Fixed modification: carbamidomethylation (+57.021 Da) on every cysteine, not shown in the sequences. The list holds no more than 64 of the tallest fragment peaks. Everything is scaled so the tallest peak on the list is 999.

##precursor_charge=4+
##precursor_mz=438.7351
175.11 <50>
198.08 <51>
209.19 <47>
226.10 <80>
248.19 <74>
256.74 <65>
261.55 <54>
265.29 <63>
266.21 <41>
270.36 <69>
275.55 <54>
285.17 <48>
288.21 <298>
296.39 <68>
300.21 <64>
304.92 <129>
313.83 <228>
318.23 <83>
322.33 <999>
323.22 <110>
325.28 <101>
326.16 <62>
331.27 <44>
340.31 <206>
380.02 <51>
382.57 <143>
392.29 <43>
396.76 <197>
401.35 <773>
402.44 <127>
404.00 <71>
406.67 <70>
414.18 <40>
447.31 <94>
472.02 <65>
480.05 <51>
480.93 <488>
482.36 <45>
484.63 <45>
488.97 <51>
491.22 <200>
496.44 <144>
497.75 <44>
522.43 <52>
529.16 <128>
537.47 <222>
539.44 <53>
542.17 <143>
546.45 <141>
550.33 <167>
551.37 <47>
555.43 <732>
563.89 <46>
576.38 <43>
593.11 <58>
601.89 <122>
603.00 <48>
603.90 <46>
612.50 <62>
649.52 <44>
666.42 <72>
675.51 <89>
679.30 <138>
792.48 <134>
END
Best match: GAHFHEITTDNKLLR
ID confidence: firm, 99%
Mods: none
Monoisotopic mass: 1750.9115 Da
Error: -0.1 ppm
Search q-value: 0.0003
Order not shown by the fragments: G1-A2, F4-H5
Marked peaks:
322.33	y5²⁺
401.35	y3
555.43	b10²⁺
480.93	y8²⁺
288.21	y2
537.47	y9²⁺
340.31	b6²⁺
396.76	b7²⁺
550.33	b5
496.44	y12³⁺
542.17	y13³⁺
546.45	b10-H2O²⁺
679.30	b6
792.48	b7
402.44	y3 M+1
601.89	y10²⁺
447.31	b8²⁺ or y11³⁺
612.50	b11²⁺
175.11	y1
551.37	b5 M+1
497.75	b9²⁺

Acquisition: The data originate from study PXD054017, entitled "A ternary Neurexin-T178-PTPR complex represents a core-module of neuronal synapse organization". Species in the dataset: Mus musculus and Rattus norvegicus. Recorded for this sample: material: brain membrane fraction; treatment: affinity purification with anti-NRX1-3; method: Orbitrap Elite, CID top10. Enzymatic digestion was performed using trypsin. Fragment masses are of low resolution, good to about 0.5 m/z.